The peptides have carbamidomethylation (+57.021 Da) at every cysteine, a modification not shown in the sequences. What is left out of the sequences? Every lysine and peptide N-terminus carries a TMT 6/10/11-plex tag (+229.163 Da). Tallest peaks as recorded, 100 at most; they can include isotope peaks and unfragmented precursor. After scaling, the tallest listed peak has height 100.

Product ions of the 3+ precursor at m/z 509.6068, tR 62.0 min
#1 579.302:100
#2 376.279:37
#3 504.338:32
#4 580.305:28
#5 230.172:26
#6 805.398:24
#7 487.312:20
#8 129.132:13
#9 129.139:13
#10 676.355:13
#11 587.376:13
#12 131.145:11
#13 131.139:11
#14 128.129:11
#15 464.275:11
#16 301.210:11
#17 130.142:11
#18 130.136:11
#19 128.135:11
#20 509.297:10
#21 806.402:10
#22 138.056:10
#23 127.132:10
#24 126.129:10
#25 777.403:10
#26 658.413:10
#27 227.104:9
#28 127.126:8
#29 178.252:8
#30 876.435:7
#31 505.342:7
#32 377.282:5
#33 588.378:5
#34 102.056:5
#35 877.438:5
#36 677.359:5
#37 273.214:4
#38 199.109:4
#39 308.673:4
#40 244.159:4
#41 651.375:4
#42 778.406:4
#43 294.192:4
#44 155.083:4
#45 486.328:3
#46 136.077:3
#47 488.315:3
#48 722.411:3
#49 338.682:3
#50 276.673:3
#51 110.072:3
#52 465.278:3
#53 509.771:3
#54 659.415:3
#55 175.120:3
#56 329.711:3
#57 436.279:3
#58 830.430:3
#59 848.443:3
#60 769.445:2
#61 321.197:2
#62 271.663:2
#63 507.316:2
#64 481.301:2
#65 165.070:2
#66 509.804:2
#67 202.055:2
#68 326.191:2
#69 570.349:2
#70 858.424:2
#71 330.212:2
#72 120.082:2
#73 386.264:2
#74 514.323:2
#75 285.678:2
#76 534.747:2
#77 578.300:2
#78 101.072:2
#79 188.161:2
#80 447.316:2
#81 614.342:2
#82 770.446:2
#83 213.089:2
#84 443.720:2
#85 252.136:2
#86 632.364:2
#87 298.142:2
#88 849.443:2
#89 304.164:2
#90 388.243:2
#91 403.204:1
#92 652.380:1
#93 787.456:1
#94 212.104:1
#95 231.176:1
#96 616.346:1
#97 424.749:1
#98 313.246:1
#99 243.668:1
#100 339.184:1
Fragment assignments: 376.279 (y1) | 504.338 (y2) | 651.375 (y3) | 326.191 (y3 2+) | 722.411 (y4) | 301.210 (b1) | 464.275 (b2) | 579.302 (b3) | 676.355 (b4) | 805.398 (b5) | 876.435 (b6) | 486.328 (y2-H2O) | 487.312 (y2-NH3) | 244.159 (y2-NH3 2+) | 587.376 (y3-CH4SO) | 294.192 (y3-CH4SO 2+) | 658.413 (y4-CH4SO) | 787.456 (y5-CH4SO) | 858.424 (b6-H2O) | 273.214 (a1) | 436.279 (a2) | 777.403 (a5) | 848.443 (a6) | 199.109 (PE-CO internal) | 213.089 (DP internal) | 227.104 (PE internal) | 298.142 (PEA internal) | 101.072 (Q immonium) | 102.056 (E immonium) | 136.077 (Y immonium) | 230.172 (tag ion) | 126.129 (tag reporter) | 127.126 (tag reporter) | 127.132 (tag reporter) | 128.129 (tag reporter) | 128.135 (tag reporter) | 129.132 (tag reporter) | 129.139 (tag reporter) | 130.136 (tag reporter) | 130.142 (tag reporter) | 131.139 (tag reporter) | 131.145 (tag reporter) | 231.176 (tag ion M+1) | 377.282 (y1 M+1) | 465.278 (b2 M+1) | 488.315 (y2-NH3 M+1) | 505.342 (y2 M+1) | 580.305 (b3 M+1) | 588.378 (y3-CH4SO M+1) | 652.380 (y3 M+1) | 659.415 (y4-CH4SO M+1) | 677.359 (b4 M+1) | 778.406 (a5 M+1) | 806.402 (b5 M+1) | 849.443 (a6 M+1) | 877.438 (b6 M+1)
Possible identities:
1. AYDPEAM(+15.99)QK (99%)
Matched intensity: 83%
Bonds covered: 8 of 8
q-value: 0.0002
Protein: Nuclease SbcCD subunit C (Dhaf_0760, B8FW38)
Species: Desulfitobacterium hafniense
Measured neutral mass: 1525.799 Da

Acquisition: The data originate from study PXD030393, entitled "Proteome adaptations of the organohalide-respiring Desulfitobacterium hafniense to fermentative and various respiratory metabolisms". The sample derives from Desulfitobacterium hafniense DCB-2. Sample details: strain: DCB-2; material: cells; extract: OFF-Gel peptide fraction; fraction: 02. The enzyme used for digestion was trypsin. The spectra come from Orbitrap Fusion Lumos, and fragmentation was by HCD.